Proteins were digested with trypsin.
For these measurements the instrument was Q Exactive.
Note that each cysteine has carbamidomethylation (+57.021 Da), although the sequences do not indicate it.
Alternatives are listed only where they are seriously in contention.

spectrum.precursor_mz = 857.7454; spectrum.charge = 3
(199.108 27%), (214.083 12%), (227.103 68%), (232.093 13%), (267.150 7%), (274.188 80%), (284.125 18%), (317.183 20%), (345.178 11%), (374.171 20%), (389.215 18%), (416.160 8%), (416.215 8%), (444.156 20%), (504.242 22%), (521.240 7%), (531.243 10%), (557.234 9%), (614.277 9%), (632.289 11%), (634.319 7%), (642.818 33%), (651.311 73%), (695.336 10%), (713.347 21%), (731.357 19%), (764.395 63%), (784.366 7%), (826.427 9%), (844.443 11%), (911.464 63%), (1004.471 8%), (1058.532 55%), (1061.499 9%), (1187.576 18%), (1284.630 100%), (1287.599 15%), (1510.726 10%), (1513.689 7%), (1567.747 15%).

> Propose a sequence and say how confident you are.
SSGIADTVLCGPEPEFFLFDDVR
Match confidence: 99%
Other contenders: none in contention

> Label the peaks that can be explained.
199.11 internal-PE-28
214.08 b3-18
227.10 internal-PE
232.09 b3
274.19 y2
284.13 internal-GPE
317.18 a4
345.18 b4
374.17 internal-PEF
389.22 y3
416.22 b5
444.16 internal-CGPE
504.24 y4
521.24 internal-PEFF
531.24 b6
614.28 b7-18
632.29 b7
634.32 internal-PEFFL
642.82 y10(2+)
651.31 y5
713.35 b8-18
731.36 b8
764.40 y6
826.43 b9-18
844.44 b9
911.46 y7
1004.47 b10
1058.53 y8
1061.50 b11
1187.58 y9
1284.63 y10
1287.60 b13
1510.73 y12
1513.69 b15
1567.75 y13

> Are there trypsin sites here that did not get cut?
Missed sites: 0.

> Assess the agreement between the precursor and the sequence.
Error in ppm: +5.6 (calculated m/z 857.7406).

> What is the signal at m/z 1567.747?
m/z 1567.747 is y13: the last 13 residues (GPEPEFFLFDDVR), charge 1+.